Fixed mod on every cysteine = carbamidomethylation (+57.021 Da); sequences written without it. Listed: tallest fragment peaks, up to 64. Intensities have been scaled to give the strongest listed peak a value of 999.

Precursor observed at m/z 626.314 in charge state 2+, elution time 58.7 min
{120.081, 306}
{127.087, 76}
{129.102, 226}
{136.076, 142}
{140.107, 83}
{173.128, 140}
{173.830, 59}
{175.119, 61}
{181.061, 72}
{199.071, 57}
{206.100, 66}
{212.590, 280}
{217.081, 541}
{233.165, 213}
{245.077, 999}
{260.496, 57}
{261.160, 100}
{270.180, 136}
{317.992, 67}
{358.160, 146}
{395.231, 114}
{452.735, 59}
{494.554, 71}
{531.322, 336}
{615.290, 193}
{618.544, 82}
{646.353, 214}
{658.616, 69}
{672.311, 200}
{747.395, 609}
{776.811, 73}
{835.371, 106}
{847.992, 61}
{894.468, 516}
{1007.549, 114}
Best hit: DELFTDTK(prop)AR - fairly confident
Modifications: propionylation on K8; Molecular formula: C54H86N14O20; Calculated mass: 1250.6143 Da; Share of listed intensity explained: 63%; Bonds covered: 6 of 9; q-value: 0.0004; Protein match: Carnitine O-palmitoyltransferase 2, mitochondrial (Cpt2, P52825); Position in protein: 232-241; Species: Mus musculus; Neutral mass: 1250.613 Da
Assignments: y1 (175.119), y4 (531.322), y5 (646.353), y6 (747.395), y7 (894.468), y8 (1007.549), b2 (245.077), b3 (358.160), a2 (217.081), int(LF-28) (233.165), int(LF) (261.160), imm F (120.081)

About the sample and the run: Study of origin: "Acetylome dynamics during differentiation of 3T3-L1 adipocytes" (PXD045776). The biological source of the sample is Mus musculus. The sample: strain: 3T3-L1; material: differentiating adipocyte cells; extract: acetyl-lysine peptide immunoaffinity enrichment. Proteins were cut into peptides with trypsin. The measurements were made on Q Exactive HF.